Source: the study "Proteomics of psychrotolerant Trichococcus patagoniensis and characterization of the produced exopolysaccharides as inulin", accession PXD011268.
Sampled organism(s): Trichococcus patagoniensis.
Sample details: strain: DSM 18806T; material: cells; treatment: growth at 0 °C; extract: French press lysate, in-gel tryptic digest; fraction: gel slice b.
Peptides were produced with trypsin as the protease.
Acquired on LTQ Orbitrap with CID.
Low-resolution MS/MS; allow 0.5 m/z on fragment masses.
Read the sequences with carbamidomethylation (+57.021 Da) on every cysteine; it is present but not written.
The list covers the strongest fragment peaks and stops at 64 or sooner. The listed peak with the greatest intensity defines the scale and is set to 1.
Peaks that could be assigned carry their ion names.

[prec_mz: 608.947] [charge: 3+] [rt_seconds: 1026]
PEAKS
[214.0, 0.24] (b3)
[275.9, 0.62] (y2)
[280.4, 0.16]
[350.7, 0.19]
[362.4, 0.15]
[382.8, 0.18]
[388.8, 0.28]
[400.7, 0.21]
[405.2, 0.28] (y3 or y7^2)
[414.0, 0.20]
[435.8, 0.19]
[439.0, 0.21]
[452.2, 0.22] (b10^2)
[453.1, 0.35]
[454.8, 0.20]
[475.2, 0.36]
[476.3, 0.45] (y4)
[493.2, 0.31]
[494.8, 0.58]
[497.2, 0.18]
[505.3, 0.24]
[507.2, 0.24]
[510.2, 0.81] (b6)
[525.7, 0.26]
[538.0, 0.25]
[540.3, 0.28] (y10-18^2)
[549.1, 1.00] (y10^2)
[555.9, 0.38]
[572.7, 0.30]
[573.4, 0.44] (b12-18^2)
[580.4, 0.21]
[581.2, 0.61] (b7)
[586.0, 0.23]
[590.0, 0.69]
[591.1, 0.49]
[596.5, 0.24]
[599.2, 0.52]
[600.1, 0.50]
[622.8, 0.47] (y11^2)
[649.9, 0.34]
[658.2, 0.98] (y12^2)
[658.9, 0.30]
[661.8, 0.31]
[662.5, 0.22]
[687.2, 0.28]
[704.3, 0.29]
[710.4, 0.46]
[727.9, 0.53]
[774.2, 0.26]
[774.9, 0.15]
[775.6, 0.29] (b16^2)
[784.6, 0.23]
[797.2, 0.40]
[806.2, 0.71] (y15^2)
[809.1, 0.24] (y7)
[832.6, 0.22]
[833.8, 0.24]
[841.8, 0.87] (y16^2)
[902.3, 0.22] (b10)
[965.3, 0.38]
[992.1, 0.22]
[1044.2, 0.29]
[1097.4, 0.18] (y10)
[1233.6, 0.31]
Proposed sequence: AAAPAQAFSSNM(ox)GEAETR
How sure: confident
Mods: oxidation on M12
Calculated monoisotopic mass: 1823.8108 Da
Taxon: Trichococcus patagoniensis
Neutral mass: 1823.819 Da
Stretches of unproven order: P4-Q6, M12-E14, A15-E16, T17-R18